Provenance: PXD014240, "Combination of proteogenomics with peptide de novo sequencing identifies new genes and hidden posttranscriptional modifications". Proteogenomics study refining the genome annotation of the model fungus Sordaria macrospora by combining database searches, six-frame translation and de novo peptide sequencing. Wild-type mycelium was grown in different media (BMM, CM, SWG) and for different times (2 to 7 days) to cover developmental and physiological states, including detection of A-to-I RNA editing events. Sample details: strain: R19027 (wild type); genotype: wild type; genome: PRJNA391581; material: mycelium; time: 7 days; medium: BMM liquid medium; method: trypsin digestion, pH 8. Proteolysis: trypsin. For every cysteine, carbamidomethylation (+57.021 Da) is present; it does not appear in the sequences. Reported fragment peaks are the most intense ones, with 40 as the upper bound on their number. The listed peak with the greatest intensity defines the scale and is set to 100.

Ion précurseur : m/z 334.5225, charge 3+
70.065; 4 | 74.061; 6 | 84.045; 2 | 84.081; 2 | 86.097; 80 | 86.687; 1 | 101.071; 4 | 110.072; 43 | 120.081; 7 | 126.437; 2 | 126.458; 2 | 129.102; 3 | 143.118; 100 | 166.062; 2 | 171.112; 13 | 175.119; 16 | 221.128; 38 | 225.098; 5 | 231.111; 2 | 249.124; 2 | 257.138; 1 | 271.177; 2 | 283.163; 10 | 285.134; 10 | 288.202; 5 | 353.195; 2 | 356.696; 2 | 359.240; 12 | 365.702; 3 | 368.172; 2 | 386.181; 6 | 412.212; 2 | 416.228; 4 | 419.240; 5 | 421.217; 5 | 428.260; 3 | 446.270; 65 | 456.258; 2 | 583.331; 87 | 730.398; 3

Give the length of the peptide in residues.
Length: 9 residues.

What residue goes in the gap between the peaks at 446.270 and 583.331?
Here the gap is 137.061, a match for histidine (H) with its residue mass of 137.059.

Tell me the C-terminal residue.
R, that is, arginine.

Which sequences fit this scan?
1. LGTFHSIAR	0.90
2. LGTFHSAIR	0.05

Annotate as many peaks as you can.
74.061	imm T
86.097	imm L/I
110.072	imm H
120.081	imm F
143.118	a2
171.112	b2
175.119	y1
221.128	int. TF-CO
225.098	int. HS
231.111	int. TF-H2O
249.124	int. TF
257.138	int. FH-CO
283.163	y5-H2O++
285.134	int. FH
356.696	y6-H2O++
359.240	y3
365.702	y6++
368.172	int. TFH-H2O
386.181	int. TFH
416.228	y7++
428.260	y4-H2O
446.270	y4
583.331	y5
730.398	y6